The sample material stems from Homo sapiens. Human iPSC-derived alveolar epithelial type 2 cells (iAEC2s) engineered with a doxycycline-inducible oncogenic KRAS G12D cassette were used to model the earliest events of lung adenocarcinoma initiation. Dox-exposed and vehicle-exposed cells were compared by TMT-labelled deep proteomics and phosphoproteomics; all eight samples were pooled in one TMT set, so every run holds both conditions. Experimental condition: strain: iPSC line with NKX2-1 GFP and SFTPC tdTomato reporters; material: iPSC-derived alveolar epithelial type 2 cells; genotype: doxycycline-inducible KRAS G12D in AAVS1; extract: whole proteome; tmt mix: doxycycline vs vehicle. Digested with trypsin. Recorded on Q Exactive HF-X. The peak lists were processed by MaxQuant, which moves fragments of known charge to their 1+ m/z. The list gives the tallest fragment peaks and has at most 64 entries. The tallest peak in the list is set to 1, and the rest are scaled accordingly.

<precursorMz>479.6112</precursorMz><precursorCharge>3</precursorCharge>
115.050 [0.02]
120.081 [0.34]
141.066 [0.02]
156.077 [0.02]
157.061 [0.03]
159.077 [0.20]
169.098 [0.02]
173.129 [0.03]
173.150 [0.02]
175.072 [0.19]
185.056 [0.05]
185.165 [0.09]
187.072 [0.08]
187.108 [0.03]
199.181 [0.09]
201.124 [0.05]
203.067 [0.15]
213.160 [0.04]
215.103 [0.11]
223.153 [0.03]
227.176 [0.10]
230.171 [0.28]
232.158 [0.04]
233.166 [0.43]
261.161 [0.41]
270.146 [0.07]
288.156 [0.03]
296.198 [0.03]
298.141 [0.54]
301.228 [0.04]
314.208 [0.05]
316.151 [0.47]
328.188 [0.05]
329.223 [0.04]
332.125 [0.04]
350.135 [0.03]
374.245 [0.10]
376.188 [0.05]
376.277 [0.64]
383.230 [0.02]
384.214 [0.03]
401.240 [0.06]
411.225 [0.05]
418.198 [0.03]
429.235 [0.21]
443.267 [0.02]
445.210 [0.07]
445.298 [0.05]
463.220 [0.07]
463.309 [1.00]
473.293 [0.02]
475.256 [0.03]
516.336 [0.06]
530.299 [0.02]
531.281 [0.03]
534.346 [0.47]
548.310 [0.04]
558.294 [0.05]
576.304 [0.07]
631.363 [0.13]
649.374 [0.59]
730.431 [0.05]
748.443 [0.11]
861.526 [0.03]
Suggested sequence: DSLIFLVDASK[TMT6plex] [firm]
Elemental formula: C63[13C]4H110N13[15N]O20 | Calculated monoisotopic mass: 1435.8125 Da | Precursor error: -0.5 ppm | Matched intensity: 92% | Backbone bonds with an ion: 9 of 10 | From protein: X-ray repair cross-complementing protein 6 (XRCC6, P12956) | Taxon: Homo sapiens | Neutral mass: 1435.812 Da
Marked peaks:
376.277,y1
463.309,y2
232.158,y2²⁺
534.346,y3
649.374,y4
748.443,y5
861.526,y6
203.067,b2
316.151,b3
429.235,b4
576.304,b5
445.298,y2-H2O
223.153,y2-H2O²⁺
516.336,y3-H2O
631.363,y4-H2O
730.431,y5-H2O
185.056,b2-H2O
298.141,b3-H2O
411.225,b4-H2O
558.294,b5-H2O
175.072,a2
288.156,a3
401.240,a4
548.310,a5
141.066,internal-AS-H2O
159.077,internal-AS
173.129,internal-SL-CO
185.165,internal-LV-CO
187.072,internal-DA
187.108,internal-VD-CO
199.181,internal-LI-CO
201.124,internal-SL
213.160,internal-LV
215.103,internal-VD
227.176,internal-LI
233.166,internal-IF-CO
261.161,internal-IF
296.198,internal-SLI-H2O
314.208,internal-SLI
328.188,internal-LVD
374.245,internal-LIF
475.256,internal-FLVD
120.081,immonium F
230.171,intact tag